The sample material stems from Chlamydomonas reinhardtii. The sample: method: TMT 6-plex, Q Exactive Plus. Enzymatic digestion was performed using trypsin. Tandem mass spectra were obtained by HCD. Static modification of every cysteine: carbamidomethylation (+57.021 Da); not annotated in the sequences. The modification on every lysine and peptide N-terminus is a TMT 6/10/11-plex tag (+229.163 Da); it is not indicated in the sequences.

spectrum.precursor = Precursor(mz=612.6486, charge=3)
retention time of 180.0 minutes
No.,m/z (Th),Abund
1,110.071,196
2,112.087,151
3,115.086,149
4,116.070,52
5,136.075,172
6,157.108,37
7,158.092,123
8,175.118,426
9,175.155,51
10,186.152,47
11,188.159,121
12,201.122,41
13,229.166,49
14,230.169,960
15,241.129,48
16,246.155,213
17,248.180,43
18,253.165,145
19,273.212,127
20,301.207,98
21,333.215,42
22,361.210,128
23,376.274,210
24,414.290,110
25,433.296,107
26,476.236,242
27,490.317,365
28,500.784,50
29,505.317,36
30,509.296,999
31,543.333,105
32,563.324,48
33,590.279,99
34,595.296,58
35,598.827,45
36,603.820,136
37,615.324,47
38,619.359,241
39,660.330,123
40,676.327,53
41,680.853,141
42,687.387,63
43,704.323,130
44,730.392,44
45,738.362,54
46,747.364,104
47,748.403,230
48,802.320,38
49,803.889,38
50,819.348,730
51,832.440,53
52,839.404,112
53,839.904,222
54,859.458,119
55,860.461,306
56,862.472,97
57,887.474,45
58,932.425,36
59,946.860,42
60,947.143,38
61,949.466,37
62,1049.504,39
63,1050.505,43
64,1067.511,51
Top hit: MDNNDLREEGGK
Conf.: confident
Mods: only the fixed ones
Theoretical neutral mass: 1834.9249 Da
Precursor error: -0.5 ppm
Share of listed intensity explained: 55%
Order not shown by the fragments: none
Peak annotations:
376.27: y1
433.30: y2
490.32: y3
619.36: y4
748.40: y5
509.30: y7++
680.85: y10++
738.36: y11++
361.21: b1
476.24: b2
590.28: b3
704.32: b4
819.35: b5
932.43: b6
730.39: y5-H2O
887.47: y6-NH3
500.78: y7-NH3++
802.32: b5-NH3
333.22: a1
676.33: a4
112.09: R-NH3 immonium
230.17: cleaved tag